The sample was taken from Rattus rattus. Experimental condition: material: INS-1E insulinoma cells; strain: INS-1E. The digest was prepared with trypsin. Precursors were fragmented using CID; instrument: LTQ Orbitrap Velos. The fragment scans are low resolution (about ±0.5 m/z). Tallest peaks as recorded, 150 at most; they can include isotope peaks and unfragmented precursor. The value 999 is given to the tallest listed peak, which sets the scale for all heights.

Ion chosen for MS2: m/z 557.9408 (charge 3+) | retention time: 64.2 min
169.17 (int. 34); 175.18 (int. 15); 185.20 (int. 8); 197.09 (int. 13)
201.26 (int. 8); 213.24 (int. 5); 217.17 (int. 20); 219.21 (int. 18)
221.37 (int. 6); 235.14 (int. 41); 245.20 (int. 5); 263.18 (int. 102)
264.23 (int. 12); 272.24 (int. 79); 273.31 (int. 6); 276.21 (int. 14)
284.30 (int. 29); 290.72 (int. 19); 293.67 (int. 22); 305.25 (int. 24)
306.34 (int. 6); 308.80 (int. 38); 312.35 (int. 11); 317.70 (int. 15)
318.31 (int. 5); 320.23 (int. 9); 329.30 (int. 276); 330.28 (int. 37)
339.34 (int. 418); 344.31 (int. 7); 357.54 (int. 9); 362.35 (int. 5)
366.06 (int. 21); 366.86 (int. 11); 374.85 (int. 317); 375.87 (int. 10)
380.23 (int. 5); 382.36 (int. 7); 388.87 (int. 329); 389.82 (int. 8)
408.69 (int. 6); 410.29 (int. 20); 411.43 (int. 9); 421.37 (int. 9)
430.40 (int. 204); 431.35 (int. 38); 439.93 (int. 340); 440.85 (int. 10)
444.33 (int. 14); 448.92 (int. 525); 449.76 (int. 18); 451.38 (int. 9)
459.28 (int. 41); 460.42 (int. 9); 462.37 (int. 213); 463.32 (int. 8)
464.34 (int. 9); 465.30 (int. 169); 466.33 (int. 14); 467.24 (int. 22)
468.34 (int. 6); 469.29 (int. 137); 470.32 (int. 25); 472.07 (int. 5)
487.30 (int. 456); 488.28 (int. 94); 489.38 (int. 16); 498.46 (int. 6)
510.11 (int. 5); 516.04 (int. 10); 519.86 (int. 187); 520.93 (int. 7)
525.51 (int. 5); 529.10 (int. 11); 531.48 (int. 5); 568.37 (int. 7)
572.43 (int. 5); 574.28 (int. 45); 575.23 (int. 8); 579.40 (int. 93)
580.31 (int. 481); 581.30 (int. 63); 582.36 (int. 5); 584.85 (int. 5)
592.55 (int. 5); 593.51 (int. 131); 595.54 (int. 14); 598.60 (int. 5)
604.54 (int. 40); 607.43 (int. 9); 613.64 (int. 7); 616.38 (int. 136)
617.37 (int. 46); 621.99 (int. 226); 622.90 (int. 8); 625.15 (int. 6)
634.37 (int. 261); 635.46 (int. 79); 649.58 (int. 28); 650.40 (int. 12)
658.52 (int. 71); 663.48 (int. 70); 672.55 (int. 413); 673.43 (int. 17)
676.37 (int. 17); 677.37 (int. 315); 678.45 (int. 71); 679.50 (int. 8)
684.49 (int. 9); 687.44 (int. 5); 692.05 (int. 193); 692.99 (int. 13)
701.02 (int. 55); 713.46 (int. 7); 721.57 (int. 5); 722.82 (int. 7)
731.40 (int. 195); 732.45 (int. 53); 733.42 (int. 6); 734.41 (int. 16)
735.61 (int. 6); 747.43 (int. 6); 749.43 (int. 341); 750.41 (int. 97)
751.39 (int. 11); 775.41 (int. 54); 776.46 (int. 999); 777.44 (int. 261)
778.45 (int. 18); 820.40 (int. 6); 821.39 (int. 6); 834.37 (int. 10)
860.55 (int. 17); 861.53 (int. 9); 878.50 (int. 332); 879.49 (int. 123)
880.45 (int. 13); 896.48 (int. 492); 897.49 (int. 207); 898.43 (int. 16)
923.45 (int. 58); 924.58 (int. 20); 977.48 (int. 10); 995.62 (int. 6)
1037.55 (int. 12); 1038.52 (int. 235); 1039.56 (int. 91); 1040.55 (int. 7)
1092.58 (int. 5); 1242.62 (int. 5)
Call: [+304.2054]-C[+57.0215]DPVFDFGTGPR, 0.99
PTMs: an iTRAQ 8-plex tag on the N-terminus and carbamidomethylation on C1
Formula: C67[13C]7H110N19[15N]O22S
Monoisotopic mass: 1670.8029 Da
Explained intensity: 79%
Protein: Eukaryotic translation initiation factor 2A (Eif2a, A0A8I6GH40)
Measured neutral mass: 1670.801 Da
Identified fragments: y2 272.24, y6-H2O++ 308.80, y3 329.30, b3++ 339.34, b4++ 388.87, y4 430.40, y4 iso1 431.35, y8-H2O++ 439.93, y8++ 448.92, b5++ 462.37, b1 465.30, b1 iso1 466.33, y5-H2O 469.29, y5 487.30, y5 iso1 488.28, b6++ 519.86, b2 580.31, b2 iso1 581.30, b7++ 593.51, y11++ 604.54, y6-H2O 616.38, b8++ 621.99, y6 634.37, y6 iso1 635.46, b9-H2O++ 663.48, b9++ 672.55, b3 677.37, b3 iso1 678.45, b10-H2O++ 692.05, b10++ 701.02, y7-H2O 731.40, y7-H2O iso1 732.45, y7 or b11++ 749.43, b4 776.46, b4 iso1 777.44, y8 896.48, y8 iso1 897.49, b5 923.45, b5 iso1 924.58, b6 1038.52, b6 iso1 1039.56